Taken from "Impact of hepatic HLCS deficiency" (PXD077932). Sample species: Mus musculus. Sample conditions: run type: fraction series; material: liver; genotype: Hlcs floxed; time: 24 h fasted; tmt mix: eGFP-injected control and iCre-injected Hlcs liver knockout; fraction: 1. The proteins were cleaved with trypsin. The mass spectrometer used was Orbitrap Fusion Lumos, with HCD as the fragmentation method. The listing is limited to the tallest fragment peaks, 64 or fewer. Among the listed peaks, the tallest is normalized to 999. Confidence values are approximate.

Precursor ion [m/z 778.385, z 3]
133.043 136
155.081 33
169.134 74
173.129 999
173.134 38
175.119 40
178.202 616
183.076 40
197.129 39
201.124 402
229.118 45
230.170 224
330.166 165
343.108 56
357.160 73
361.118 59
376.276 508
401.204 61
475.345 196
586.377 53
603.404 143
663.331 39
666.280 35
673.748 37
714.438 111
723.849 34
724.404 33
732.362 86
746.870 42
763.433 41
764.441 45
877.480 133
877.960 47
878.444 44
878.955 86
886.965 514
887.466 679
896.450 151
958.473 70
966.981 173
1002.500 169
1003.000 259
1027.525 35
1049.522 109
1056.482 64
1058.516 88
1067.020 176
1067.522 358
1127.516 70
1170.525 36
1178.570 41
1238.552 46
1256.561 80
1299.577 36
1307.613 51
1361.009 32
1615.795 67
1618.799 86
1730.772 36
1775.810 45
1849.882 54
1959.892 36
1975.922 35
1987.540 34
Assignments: 376.276 y1 | 475.345 y2 | 603.404 y3 | 763.433 y4 | 877.480 y5 | 1049.522 y7 | 1178.570 y8 | 1307.613 y9 | 732.362 y10²⁺ | 886.965 y13²⁺ | 966.981 y14²⁺ | 1002.500 y15²⁺ | 1067.020 y16²⁺ | 201.124 b2 | 330.166 b3 | 401.204 b4 | 586.377 y3-NH3 | 723.849 y10-NH3²⁺ | 877.960 y13-H2O²⁺ | 878.444 y13-NH3²⁺ | 958.473 y14-NH3²⁺ | 1058.516 y16-NH3²⁺ | 173.129 a2 | 169.134 int(PV-CO) | 197.129 int(PV) | 229.118 int(VE) | 343.108 int(EAC[+57.0215]-H2O) | 357.160 int(C[+57.0215]PV) | 361.118 int(EAC[+57.0215]) | 724.404 int(PVIREE) | 133.043 imm C(cam) | 230.170 whole tag | 887.466 y13²⁺ M+1 | 1003.000 y15²⁺ M+1 | 1067.522 y16²⁺ M+1
Peptide candidates:
1. TVEAC[+57.0215]PVIREEGDNC[+57.0215]QVK[+229.1629], probability 0.99
Modified residues: carbamidomethylation on C5, carbamidomethylation on C15 and a TMT 6/10/11-plex tag on K18 | Theoretical neutral mass: 2332.1354 Da | Explained intensity: 75% | Backbone bonds with an ion: 13 of 17 | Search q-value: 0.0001 | Organism: Mus musculus | Observed mass: 2332.133 Da | Residues whose order the peaks leave open: T1-V2, P6-I8, G12-D13